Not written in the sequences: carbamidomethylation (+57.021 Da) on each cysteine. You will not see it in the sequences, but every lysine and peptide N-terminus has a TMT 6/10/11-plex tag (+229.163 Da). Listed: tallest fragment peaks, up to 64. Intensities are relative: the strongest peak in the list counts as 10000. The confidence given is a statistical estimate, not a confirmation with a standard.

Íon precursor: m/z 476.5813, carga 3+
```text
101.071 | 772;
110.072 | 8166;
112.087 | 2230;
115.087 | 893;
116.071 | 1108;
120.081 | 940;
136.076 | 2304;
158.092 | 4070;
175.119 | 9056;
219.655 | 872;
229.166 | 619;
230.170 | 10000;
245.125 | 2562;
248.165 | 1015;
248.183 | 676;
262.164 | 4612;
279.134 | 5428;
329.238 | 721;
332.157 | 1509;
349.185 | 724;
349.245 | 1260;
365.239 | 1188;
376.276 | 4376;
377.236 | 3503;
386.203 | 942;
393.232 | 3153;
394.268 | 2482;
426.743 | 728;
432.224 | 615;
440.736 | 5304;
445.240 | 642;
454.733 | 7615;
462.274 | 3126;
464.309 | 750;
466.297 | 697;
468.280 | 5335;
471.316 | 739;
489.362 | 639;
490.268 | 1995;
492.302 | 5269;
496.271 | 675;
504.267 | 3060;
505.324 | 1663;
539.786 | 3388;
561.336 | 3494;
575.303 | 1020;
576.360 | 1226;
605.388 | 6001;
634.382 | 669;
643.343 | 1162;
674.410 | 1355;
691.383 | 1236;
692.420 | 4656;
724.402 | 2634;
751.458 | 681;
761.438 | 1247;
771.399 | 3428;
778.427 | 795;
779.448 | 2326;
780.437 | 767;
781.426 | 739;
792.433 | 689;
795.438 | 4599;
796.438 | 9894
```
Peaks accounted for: 279.13 [y2 +PY], 496.27 [b2 +EH], 643.34 [b3 +F], 771.40 [b4 +Q], 386.20 [b4^2], 454.73 [b5^2 +H], 504.27 [b6^2 +V], 539.79 [b7^2 +A], 575.30 [b8^2 +A], 468.28 [a2], 101.07 [immonium Q], 110.07 [immonium H], 120.08 [immonium F], 136.08 [immonium Y], 230.17 [whole tag]
Proposed peptide: EHFQHVAAPY (secure)
Theoretical neutral mass: 1426.7196 Da
Mass error: +1.7 ppm
Intensity explained: 33%
Bonds covered: 7 of 9
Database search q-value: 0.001
Protein: Activity-dependent neuroprotector homeobox protein (Adnp, Q9JKL8)
Organism: Rattus norvegicus
Observed mass: 1426.722 Da
Cleavage: one end was not made by the enzyme
Order not shown by the fragments: E1-H2, P9-Y10

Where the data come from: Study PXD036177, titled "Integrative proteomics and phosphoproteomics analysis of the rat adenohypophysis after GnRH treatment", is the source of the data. The sample derives from Rattus norvegicus. Sample details: material: adenohypophysis; multiplexed conditions: negative control and GnRH (gonadorelin) treated. Protein digestion was performed with trypsin. Precursors were fragmented using HCD; instrument: Q Exactive HF.